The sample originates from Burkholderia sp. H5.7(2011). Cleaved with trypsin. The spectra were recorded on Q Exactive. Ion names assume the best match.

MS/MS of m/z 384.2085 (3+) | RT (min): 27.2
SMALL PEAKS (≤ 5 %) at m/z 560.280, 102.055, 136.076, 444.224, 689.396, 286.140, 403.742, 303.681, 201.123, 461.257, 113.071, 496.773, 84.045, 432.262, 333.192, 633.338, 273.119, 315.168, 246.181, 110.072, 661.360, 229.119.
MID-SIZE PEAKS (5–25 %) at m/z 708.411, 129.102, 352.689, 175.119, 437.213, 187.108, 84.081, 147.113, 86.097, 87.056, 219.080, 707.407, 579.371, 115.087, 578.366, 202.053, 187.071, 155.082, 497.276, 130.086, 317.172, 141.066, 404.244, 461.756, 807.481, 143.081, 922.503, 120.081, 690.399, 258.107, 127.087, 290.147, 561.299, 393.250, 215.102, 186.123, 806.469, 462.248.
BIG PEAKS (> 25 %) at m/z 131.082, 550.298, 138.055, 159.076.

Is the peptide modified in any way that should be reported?
Negative.

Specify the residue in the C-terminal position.
K, lysine.

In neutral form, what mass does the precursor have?
With 1.00728 as the proton mass, (m/z − 1.00728) × 3 = 1149.604 Da.

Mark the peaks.
* 147.11 = y1 +K
* 246.18 = y2 +V
* 393.25 = y3 +F
* 578.37 = y5 +GK
* 707.41 = y6 +E
* 806.47 = y7 +V
* 403.74 = y7++
* 461.26 = y8++ +D
* 496.77 = y9++ +A
* 159.08 = b2 +SA
* 129.10 = y1-H2O
* 130.09 = y1-NH3
* 689.40 = y6-H2O
* 141.07 = b2-H2O
* 131.08 = a2
* 258.11 = int AAD
* 286.14 = int ADV
* 315.17 = int EGK
* 333.19 = int GKF
* 432.26 = int GKFV
* 84.05 = imm E-H2O
* 84.08 = imm K-NH3
* 102.06 = imm E
* 120.08 = imm F

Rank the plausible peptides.
* SAADVEGKFVK (confident, 99%)